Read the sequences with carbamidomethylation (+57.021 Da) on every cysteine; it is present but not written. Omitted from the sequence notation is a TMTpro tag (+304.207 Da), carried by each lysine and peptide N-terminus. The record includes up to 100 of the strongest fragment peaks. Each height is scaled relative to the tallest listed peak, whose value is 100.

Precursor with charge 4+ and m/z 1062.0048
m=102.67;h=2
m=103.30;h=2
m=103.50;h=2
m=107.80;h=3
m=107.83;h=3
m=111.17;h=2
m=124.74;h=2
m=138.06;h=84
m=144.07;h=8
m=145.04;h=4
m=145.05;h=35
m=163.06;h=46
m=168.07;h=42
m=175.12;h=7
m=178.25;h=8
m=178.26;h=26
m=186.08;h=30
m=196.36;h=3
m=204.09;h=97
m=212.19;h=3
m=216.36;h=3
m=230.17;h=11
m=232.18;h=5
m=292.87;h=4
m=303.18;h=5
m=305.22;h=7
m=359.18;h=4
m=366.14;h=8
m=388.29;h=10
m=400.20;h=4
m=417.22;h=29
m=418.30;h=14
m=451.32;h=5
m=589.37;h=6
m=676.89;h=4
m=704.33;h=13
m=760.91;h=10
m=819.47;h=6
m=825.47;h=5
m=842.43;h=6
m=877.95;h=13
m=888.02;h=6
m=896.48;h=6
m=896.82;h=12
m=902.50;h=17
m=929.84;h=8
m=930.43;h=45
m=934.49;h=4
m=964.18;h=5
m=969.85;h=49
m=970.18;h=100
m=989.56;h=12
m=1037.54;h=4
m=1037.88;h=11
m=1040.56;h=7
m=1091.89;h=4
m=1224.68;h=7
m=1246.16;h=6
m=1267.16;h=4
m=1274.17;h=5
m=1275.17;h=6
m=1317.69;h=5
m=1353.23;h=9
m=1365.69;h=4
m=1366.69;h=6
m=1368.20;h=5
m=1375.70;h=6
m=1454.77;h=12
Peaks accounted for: 175.12 y1 | 303.18 y2 | 417.22 y3 | 704.33 y6 | 930.43 y8 | 760.91 y11^2 | 842.43 y12^2 | 877.95 y13^2 | 934.49 y14^2 | 418.30 b1 | 589.37 b3 | 888.02 b11^2 | 400.20 y3-17 | 819.47 b5-18 | 138.06 oxonium HexNAc fragment | 144.07 oxonium HexNAc fragment | 168.07 oxonium HexNAc-2H2O | 186.08 oxonium HexNAc-H2O | 204.09 oxonium HexNAc | 366.14 oxonium HexHexNAc | 969.85 Y1^3 | 1037.54 Y2^3 | 305.22 intact tag | 970.18 Y1^3+i | 1037.88 Y2^3+i
Possible peptides:
- LGN[+1540.5285]FTLAYSAKPETADNQR, probable, 90%
Mods: an N-glycan of composition HexNAc2Hex7 on N3; Protein match: Ecto-ADP-ribosyltransferase 3 (Art3, Q8R2G4); Protein's organism: Mus musculus

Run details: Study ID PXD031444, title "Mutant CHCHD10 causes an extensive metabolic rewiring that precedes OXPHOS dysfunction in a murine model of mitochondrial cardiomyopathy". Material from Mus musculus was analysed. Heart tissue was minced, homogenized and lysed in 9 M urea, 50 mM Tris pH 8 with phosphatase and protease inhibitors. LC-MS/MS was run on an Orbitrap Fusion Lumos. Sample conditions: material: heart. Proteins were cut into peptides with trypsin. How were the spectra acquired? On Orbitrap Fusion Lumos, using HCD.